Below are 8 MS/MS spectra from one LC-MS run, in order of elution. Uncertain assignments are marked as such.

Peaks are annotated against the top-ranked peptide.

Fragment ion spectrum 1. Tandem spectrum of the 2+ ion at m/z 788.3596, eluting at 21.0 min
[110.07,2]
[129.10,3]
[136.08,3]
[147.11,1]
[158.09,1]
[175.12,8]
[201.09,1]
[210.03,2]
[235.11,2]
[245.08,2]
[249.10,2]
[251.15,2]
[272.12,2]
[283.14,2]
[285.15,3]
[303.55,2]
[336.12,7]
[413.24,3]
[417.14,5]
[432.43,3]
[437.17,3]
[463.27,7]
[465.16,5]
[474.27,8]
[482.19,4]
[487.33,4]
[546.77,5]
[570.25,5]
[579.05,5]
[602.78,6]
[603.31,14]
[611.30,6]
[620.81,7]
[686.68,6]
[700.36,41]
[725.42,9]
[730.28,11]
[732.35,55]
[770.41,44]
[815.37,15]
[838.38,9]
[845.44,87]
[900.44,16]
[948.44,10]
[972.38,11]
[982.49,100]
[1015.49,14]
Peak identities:
- imm. H, 110.07
- imm. Y, 136.08
- y(1)-NH3, 158.09
- y(1), 175.12
- internal-EA, 201.09
- internal-DE, 245.08
- internal-HL, 251.15
- b(3), 336.12
- a(4), 437.17
- b(4), 465.16
- y(4), 474.27
- y(9)-H2O²⁺, 546.77
- y(5), 603.31
- y(10)-H2O²⁺, 611.30
- b(6), 730.28
- y(6), 732.35
- y(7), 845.44
- y(8), 982.49
Match: YGDEQHLEEALDR picked at isotope +1
How sure: confident

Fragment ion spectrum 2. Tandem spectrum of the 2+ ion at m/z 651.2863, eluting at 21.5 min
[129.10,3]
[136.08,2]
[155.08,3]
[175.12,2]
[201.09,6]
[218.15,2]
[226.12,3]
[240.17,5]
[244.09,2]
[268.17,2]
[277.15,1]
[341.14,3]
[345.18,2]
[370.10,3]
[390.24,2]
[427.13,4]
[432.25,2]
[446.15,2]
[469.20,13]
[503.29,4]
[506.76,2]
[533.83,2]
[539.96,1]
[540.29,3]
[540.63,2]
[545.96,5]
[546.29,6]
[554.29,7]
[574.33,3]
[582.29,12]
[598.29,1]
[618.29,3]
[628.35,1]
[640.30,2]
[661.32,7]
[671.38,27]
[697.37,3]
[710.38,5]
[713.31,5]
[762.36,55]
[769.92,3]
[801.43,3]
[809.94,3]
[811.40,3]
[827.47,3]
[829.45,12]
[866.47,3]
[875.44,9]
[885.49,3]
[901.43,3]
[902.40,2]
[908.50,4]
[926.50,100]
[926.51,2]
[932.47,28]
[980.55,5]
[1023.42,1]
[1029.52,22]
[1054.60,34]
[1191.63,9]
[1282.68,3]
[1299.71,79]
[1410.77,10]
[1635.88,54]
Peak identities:
- y(1)-H2O, 129.10
- y(2), 218.15
- internal-PGI, 268.17
- b(3), 370.10
- b(4), 427.13
- y(4), 432.25
- internal-TNDD, 446.15
- y(10)-NH3²⁺, 506.76
- internal-PGITND, 598.29
- y(6), 661.32
- y(7), 762.36
- y(8), 875.44
- y(9), 932.47
- y(10), 1029.52
Match: C(pyrocam)EPGITNDDVAK
How sure: likely

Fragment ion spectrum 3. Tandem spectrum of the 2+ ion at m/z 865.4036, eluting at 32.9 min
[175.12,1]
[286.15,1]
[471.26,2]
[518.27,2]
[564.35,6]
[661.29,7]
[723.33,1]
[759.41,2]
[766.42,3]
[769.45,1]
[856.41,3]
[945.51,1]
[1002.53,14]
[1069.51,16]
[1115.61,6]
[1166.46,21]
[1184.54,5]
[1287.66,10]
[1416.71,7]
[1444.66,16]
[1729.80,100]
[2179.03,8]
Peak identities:
- y(1), 175.12
- b(2), 286.15
- y(4), 564.35
- b(5), 661.29
- y(6), 766.42
- y(9), 1069.51
- b(10), 1166.46
- y(10), 1184.54
- y(12), 1444.66
- prec, 1729.80
Match: (fo)-TRPYDSSESDYLIR
How sure: possible

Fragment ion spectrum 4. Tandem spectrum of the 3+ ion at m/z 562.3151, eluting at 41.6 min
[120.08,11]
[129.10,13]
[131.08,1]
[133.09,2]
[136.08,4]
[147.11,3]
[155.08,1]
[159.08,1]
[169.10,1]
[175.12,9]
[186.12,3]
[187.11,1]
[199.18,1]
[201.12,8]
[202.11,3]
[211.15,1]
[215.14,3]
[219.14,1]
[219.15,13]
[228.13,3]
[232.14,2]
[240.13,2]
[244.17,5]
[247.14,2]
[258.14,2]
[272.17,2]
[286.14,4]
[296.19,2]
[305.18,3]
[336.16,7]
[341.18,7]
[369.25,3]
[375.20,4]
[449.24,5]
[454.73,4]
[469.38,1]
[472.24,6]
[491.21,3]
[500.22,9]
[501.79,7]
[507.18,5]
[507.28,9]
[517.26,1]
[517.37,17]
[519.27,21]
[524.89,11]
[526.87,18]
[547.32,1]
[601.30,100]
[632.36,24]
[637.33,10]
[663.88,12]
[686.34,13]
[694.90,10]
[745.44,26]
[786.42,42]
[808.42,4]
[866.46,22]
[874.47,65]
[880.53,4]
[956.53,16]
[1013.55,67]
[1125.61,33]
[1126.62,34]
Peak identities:
- internal-SA-CO, 131.08
- internal-PG, 155.08
- internal-SA, 159.08
- y(1), 175.12
- internal-GK, 186.12
- b(2), 201.12
- internal-LGG, 228.13
- y(2), 232.14
- b(4)-H2O, 341.18
- y(12)²⁺, 507.28
- y(7), 601.30
- y(15)²⁺, 663.88
- y(9), 786.42
- b(11), 956.53
- y(12), 1013.55
- y(13), 1126.62
Match: SLSASILGGLGKPGSAGGR
How sure: confident

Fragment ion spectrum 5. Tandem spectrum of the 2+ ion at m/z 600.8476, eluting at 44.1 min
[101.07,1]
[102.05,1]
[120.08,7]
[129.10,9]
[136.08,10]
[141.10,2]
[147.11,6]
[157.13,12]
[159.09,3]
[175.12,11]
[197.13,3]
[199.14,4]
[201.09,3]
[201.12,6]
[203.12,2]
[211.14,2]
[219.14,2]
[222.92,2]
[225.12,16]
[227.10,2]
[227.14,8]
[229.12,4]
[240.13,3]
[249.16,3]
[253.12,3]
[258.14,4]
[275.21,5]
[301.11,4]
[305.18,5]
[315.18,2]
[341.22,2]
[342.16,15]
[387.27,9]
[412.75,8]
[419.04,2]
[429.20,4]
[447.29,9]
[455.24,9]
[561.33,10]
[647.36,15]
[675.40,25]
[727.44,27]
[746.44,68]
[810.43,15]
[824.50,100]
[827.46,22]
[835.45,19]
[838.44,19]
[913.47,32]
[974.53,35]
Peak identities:
- imm. E, 102.05
- y(1)-H2O, 129.10
- y(1), 147.11
- a(2), 199.14
- b(2), 227.14
- y(2), 275.21
- b(3), 342.16
- internal-DLAE, 429.20
- y(4), 447.29
- b(4), 455.24
- y(6), 675.40
- y(7), 746.44
- y(9), 974.53
Match: (fo)-VVDLAEVTAKK
How sure: probable

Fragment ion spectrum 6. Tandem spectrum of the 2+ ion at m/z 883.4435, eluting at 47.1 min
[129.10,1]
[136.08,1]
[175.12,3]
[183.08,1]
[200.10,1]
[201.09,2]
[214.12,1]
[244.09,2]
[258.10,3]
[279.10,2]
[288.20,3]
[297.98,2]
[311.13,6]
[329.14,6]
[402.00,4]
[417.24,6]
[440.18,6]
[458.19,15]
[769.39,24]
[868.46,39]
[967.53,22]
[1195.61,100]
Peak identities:
- y(1), 175.12
- b(2)-H2O, 183.08
- b(2), 201.09
- internal-NV, 214.12
- y(2), 288.20
- b(3)-H2O, 311.13
- b(3), 329.14
- b(4)-H2O, 440.18
- b(4), 458.19
- y(6), 769.39
- y(7), 868.46
- y(8), 967.53
- y(10), 1195.61
Match: (fo)-ATQEINNVVSQHELR
How sure: probable

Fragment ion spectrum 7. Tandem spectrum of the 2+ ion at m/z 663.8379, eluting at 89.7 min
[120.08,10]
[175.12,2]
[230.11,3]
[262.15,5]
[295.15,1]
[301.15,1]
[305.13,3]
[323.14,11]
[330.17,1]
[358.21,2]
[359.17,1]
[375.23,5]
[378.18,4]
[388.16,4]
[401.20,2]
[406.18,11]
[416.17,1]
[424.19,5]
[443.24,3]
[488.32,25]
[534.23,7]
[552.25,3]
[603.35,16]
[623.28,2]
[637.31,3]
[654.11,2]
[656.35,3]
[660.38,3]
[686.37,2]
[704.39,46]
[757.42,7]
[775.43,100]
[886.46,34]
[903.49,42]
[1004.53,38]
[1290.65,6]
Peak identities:
- imm. F, 120.08
- y(1), 175.12
- internal-TQ, 230.11
- y(2), 262.15
- a(2), 295.15
- internal-TQA, 301.15
- b(2)-H2O, 305.13
- b(2), 323.14
- internal-TDI, 330.17
- y(3)-NH3, 358.21
- y(3), 375.23
- internal-ATDI, 401.20
- b(3)-H2O, 406.18
- b(3), 424.19
- y(8)-H2O²⁺, 443.24
- y(4), 488.32
- b(4)-H2O, 534.23
- b(4), 552.25
- y(5), 603.35
- b(5), 623.28
- y(6), 704.39
- y(7)-H2O, 757.42
- y(7), 775.43
- y(8)-NH3, 886.46
- y(8), 903.49
- y(9), 1004.53
Match: (fo)-FFTQATDIISR
How sure: probable

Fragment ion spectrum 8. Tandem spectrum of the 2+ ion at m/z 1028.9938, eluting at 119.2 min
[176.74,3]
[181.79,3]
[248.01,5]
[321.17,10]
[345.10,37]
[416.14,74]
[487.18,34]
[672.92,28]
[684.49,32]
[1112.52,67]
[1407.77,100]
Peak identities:
- b(4), 345.10
- b(5), 416.14
- b(6), 487.18
- y(13), 1407.77
Match: (fo)-GSGDAAYPGGPFFNLFNLGK
How sure: possible

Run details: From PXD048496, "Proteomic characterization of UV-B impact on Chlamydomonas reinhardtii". The sample was sourced from Chlamydomonas reinhardtii. Recorded for this sample: material: cells, membrane-enriched pellet; treatment: UV-B; time: 16 h; medium: High Salt Medium. Proteolysis: trypsin. Acquired on Q Exactive HF.